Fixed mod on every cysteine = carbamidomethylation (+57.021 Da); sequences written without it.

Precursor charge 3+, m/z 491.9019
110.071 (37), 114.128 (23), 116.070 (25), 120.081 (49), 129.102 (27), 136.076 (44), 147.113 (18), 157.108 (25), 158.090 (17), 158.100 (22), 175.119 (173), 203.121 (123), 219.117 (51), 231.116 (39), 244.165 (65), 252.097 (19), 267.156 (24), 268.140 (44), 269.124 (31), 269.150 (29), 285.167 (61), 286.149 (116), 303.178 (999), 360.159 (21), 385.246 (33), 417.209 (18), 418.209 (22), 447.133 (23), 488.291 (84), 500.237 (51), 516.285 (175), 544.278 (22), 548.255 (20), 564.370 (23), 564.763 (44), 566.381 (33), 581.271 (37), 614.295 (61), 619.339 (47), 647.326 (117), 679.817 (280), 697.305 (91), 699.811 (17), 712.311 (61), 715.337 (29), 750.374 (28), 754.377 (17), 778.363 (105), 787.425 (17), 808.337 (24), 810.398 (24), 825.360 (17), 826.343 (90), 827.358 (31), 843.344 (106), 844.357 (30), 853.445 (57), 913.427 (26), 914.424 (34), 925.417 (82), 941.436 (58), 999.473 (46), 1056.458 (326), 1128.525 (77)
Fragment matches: 175.119 -> y1, 303.178 -> y2, 418.209 -> y3, 581.271 -> y4, 712.311 -> y5, 843.344 -> y6, 999.473 -> y7, 500.237 -> y7^2, 1128.525 -> y8, 564.763 -> y8^2, 614.295 -> y9^2, 679.817 -> y10^2, 116.070 -> b1, 157.108 -> y1-H2O, 158.090 -> y1-NH3, 285.167 -> y2-H2O, 286.149 -> y2-NH3, 219.117 -> a2, 203.121 -> int MV-CO, 231.116 -> int MV, 360.159 -> int MVE, 385.246 -> int VEK(me2), 516.285 -> int MVEK(me2), 548.255 -> int EK(me2)MM, 136.076 -> imm Y
Peptide call: (me2)-SMVEK(me2)MMYDQR [90%]
Modifications: dimethylation on the N-terminus and dimethylation on K5
Bonds covered: 10 of 10
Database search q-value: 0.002
Protein match: Nuclear migration protein nudC (Nudc, O35685)
Organism: Mus musculus
Measured neutral mass: 1472.684 Da
Residues the ladder does not order: none

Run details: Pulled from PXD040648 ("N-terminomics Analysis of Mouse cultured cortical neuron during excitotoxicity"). Species sampled: Mus musculus. Conditions of this sample: strain: C57BL/6; material: primary cortical neurons (embryonic, 7 days in vitro); medium: neurobasal medium with B27; extract: N-terminal peptide enrichment (TAILS); fraction: fraction 2. Protease: trypsin. Fragmentation: HCD; instrument: LTQ Orbitrap.